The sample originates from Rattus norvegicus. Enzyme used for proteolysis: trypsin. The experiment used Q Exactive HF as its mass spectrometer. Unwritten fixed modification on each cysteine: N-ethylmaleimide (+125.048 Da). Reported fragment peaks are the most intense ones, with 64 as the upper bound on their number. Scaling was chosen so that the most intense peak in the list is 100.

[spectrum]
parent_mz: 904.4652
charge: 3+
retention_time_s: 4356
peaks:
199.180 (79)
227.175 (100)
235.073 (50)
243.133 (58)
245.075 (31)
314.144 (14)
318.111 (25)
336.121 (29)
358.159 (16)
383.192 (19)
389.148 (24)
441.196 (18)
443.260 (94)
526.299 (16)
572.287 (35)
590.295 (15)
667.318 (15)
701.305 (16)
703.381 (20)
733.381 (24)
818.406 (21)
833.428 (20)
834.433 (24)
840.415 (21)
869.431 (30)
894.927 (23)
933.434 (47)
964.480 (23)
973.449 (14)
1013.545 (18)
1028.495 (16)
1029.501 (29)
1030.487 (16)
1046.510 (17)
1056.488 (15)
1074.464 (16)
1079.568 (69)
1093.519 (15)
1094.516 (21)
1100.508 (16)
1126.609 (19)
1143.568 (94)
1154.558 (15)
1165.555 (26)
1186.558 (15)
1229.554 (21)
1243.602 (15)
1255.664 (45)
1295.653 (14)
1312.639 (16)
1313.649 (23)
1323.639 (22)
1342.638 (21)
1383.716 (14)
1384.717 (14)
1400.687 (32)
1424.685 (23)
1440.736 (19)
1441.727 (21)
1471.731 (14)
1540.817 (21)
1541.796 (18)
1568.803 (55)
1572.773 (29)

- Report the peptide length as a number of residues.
  23 amino acid residues.

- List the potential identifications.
  1) LLIEMEQRLEQGQPIDDLM(+15.99)PAQK, 99%

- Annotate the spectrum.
  199.180 a2 | 227.175 b2 | 243.133 internal IE | 314.144 internal QGQ | 389.148 internal MEQ | 441.196 internal PIDD | 443.260 y4 | 526.299 y5-CH4SO | 572.287 y10++ | 590.295 y5 | 703.381 y6 | 818.406 y7 | 833.428 b14++ | 840.415 b7-NH3 | 869.431 y8-CH4SO | 933.434 y8 | 1013.545 b8 | 1028.495 y9-H2O | 1029.501 y9-NH3 | 1046.510 y9 | 1079.568 y10-CH4SO | 1126.609 b9 | 1143.568 y10 | 1154.558 y20-CH4SO++ | 1186.558 y20++ | 1255.664 b10 | 1383.716 b11 | 1384.717 b11 isotope | 1440.736 b12 | 1441.727 b12 isotope | 1540.817 a13 | 1568.803 b13